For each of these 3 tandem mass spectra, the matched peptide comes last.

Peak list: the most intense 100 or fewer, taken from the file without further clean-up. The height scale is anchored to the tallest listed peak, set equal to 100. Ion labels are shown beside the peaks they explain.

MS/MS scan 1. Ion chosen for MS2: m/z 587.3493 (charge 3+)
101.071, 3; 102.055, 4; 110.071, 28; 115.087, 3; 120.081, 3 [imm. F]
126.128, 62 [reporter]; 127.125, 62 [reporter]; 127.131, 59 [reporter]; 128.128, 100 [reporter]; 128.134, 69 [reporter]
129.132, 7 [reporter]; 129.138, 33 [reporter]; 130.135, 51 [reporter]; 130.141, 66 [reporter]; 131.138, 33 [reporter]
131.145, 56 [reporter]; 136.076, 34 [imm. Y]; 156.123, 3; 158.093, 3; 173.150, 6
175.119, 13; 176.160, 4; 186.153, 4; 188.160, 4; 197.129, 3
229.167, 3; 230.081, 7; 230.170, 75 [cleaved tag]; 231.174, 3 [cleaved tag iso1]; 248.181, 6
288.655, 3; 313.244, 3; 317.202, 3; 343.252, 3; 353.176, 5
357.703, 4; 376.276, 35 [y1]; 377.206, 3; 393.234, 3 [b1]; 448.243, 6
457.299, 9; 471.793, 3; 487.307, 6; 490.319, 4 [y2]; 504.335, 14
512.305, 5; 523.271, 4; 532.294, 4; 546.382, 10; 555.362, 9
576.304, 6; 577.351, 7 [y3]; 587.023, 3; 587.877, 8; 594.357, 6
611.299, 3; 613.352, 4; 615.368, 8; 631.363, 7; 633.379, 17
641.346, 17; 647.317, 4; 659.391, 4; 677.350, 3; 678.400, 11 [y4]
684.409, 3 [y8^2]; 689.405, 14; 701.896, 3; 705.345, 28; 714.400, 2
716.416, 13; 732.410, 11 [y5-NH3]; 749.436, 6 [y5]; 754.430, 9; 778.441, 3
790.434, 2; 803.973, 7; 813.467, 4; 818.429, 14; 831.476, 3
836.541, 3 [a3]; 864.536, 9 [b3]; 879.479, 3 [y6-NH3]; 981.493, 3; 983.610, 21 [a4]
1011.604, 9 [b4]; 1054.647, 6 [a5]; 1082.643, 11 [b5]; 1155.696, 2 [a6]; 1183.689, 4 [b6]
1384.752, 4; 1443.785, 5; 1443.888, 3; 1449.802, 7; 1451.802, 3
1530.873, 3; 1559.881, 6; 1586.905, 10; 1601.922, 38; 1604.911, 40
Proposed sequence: [TMT6plex]-YK[TMT6plex]NFATSNK[TMT6plex]
Estimated probability: 0.99
Close rivals: n/a
Protein's organism: Homo sapiens

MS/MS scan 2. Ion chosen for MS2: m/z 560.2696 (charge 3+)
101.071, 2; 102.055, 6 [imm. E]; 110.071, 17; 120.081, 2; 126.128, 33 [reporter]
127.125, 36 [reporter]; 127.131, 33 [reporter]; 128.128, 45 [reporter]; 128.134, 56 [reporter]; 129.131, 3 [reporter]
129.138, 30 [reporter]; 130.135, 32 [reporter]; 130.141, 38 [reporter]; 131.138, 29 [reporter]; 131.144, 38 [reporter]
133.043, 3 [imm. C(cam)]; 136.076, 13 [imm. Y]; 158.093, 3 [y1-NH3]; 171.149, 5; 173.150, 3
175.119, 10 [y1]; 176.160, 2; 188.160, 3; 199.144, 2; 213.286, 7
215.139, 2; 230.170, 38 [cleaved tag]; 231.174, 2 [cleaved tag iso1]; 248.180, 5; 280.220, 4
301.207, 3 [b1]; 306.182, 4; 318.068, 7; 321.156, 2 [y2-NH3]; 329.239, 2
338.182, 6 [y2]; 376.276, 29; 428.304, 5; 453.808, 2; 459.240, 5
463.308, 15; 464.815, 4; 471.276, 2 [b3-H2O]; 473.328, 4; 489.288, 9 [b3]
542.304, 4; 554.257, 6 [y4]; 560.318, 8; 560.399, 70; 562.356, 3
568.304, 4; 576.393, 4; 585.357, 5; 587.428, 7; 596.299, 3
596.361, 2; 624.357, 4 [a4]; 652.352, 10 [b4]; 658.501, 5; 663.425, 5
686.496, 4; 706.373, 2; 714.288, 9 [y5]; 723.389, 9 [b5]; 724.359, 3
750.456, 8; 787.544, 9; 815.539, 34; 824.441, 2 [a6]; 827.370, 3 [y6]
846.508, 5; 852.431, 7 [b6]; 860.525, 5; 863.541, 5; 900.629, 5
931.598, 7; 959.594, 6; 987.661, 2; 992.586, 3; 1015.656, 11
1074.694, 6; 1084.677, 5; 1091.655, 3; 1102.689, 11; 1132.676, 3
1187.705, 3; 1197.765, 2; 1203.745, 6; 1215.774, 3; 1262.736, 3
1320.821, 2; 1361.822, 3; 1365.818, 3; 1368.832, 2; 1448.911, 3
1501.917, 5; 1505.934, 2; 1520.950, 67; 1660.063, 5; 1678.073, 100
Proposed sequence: [TMT6plex]-ATSYAELC[Carbamidomethyl]SEYR
Estimated probability: 0.90
Close rivals: n/a
Protein's organism: Homo sapiens

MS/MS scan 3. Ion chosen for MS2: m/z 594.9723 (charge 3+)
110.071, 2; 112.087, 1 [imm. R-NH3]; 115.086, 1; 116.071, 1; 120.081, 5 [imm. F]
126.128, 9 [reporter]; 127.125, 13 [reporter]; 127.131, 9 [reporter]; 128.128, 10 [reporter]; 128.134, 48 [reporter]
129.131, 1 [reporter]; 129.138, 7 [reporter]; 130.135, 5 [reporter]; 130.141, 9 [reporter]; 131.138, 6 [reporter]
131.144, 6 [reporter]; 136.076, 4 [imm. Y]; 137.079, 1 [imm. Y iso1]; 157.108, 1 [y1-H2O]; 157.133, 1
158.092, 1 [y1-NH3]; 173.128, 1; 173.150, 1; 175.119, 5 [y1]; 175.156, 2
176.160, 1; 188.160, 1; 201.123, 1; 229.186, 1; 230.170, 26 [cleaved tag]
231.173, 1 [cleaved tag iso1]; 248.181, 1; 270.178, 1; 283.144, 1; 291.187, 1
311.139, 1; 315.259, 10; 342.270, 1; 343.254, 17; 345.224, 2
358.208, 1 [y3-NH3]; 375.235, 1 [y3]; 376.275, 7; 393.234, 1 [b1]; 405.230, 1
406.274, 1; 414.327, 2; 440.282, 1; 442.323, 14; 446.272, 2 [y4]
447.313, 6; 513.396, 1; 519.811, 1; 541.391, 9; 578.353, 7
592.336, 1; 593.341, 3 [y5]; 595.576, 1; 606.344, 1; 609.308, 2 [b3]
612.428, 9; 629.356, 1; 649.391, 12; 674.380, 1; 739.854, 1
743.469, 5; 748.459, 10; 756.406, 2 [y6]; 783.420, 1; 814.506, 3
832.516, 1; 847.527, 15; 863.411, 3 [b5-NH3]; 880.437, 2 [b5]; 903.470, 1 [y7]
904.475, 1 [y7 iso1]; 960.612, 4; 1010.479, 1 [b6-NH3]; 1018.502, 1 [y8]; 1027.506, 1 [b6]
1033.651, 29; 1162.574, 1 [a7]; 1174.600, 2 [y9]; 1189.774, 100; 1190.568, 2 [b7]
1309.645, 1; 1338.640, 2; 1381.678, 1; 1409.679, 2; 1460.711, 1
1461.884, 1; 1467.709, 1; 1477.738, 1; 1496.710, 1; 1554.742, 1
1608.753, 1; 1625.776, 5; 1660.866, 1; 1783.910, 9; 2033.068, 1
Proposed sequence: [TMT6plex]-YTDRDFYFASIR
Estimated probability: 0.90
Close rivals: n/a
Protein's organism: Homo sapiens

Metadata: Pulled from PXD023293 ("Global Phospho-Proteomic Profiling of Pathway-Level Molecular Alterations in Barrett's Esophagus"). Organism(s): Homo sapiens. Protein digestion was performed with trypsin. Note that the instrument was Q Exactive HF-X. Charge deconvolution was applied to those fragments whose charge was readable.